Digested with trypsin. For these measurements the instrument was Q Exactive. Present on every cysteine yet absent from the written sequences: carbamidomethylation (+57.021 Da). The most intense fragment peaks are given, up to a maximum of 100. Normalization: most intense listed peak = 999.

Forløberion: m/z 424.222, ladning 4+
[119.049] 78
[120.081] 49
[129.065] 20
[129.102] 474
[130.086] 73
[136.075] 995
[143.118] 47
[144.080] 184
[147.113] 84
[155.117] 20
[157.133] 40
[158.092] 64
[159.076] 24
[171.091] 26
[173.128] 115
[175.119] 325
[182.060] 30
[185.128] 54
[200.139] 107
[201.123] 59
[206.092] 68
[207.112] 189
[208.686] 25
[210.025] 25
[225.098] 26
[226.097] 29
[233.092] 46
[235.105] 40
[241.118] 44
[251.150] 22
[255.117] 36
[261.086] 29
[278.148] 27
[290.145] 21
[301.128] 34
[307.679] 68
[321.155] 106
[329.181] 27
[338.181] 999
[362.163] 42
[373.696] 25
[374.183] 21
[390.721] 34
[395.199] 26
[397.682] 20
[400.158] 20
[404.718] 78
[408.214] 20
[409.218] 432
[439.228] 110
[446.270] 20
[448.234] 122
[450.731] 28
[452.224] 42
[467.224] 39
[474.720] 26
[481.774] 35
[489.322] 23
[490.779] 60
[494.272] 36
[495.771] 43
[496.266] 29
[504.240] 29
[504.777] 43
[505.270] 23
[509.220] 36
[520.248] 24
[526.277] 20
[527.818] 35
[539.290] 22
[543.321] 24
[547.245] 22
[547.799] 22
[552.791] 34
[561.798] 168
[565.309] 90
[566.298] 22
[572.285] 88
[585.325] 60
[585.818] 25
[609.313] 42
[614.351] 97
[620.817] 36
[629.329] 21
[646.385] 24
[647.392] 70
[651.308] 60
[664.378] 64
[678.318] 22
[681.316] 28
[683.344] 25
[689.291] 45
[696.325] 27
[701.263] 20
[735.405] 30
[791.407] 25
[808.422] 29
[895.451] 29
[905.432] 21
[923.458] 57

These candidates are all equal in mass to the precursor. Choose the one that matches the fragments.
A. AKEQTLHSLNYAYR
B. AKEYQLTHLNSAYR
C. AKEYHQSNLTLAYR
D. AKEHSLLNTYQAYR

Pick A, AKEQTLHSLNYAYR. How many b and y ions match? 12 for A, 6 for B, 6 for C and 6 for D.

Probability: 0.99
Explained peaks:
175.119,y1
338.181,y2
409.218,y3
572.285,y4
683.344,y11²⁺
200.139,b2
329.181,b3
808.422,b7
404.718,b7²⁺
448.234,b8²⁺
504.777,b9²⁺
561.798,b10²⁺
158.092,y1-NH3
321.155,y2-NH3
439.228,b4-H2O
791.407,b7-NH3
495.771,b9-H2O²⁺
496.266,b9-NH3²⁺
552.791,b10-H2O²⁺
173.128,int SL-CO
201.123,int SL
207.112,int YA-CO
225.098,int HS
235.105,int YA
251.150,int LH
452.224,int HSLN
136.075,imm Y